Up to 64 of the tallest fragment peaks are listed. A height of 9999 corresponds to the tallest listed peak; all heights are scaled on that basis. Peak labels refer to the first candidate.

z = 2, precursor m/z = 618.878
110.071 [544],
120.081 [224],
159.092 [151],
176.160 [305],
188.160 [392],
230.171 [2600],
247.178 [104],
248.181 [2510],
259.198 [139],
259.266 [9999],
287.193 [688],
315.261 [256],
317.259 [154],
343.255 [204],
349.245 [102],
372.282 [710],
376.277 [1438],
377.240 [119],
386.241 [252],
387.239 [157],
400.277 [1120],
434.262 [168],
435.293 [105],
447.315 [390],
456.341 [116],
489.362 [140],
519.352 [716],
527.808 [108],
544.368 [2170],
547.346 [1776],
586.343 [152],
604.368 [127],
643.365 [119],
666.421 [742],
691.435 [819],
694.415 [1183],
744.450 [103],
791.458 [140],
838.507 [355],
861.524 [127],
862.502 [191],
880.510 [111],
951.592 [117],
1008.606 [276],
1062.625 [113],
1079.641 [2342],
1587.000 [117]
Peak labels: y1 +K[TMT6plex] at 376.277; y2 +A at 447.315; b1 +[TMT6plex]-F at 377.240; b2 +G at 434.262; b3 +L at 547.346; b4 +G at 604.368; a1 at 349.245; a3 at 519.352; Imm-F at 120.081; Imm-W at 159.092; cleaved tag at 230.171
Suggested sequence: [TMT6plex]-FGLGWAK[TMT6plex]
Certainty: fairly confident, 90%
Could also be: none
PTMs: a TMT 6/10/11-plex tag on the N-terminus and a TMT 6/10/11-plex tag on K7
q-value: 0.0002
Species: Bacillus subtilis
Measured neutral mass: 1235.741 Da
Residues whose order the peaks leave open: none

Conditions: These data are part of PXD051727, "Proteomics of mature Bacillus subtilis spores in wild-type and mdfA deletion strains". Organism: Bacillus subtilis PY79. Sample conditions: strain: PY79; material: mature spores; extract: high pH reversed-phase peptide fraction; fraction: 8. Digested with trypsin. Acquisition instrument: Orbitrap Fusion.